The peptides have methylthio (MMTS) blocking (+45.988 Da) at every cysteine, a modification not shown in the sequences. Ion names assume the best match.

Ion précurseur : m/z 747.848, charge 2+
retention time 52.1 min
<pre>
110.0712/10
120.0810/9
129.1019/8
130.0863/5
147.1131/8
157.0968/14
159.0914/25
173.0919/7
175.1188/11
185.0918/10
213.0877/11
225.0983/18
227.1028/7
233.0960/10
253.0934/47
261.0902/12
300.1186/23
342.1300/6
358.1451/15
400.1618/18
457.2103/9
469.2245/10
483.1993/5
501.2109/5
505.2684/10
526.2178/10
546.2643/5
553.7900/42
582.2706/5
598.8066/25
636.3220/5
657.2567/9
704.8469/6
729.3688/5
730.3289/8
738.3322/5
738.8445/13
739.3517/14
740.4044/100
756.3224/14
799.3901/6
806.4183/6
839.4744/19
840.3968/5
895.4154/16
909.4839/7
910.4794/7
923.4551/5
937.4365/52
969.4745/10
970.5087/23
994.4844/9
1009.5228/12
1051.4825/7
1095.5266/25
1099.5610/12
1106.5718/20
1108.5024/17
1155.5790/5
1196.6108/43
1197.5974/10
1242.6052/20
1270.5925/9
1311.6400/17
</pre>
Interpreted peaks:
- 225.0983: b2
- 739.3517: p-17^2+
- 738.8445: p-18^2+
- 175.1188: y1
- 110.0712: immonium H
- 969.4745: y9
- 526.2178: b5
- 120.0810: immonium F
- 1270.5925: y12
- 806.4183: y8
- 1155.5790: y11
- 546.2643: y6
Potential peptides:
1. SHDSVYFLGGAEGR (prob. 90%)
Elemental formula: C65H95N19O22
Monoisotopic mass: 1493.6899 Da
Intensity explained: 13%
Backbone bonds with an ion: 6 of 13
Residues the ladder does not order: S1-H2, S4-V5, F7-L8, G9-G13

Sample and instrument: Sample from Rattus norvegicus. Recorded for this sample: strain: BXH6 recombinant inbred; material: liver; genotype: wild type. The peptides come from proteins digested with trypsin. Acquisition details: instrument Orbitrap Exploris 480, fragmentation HCD.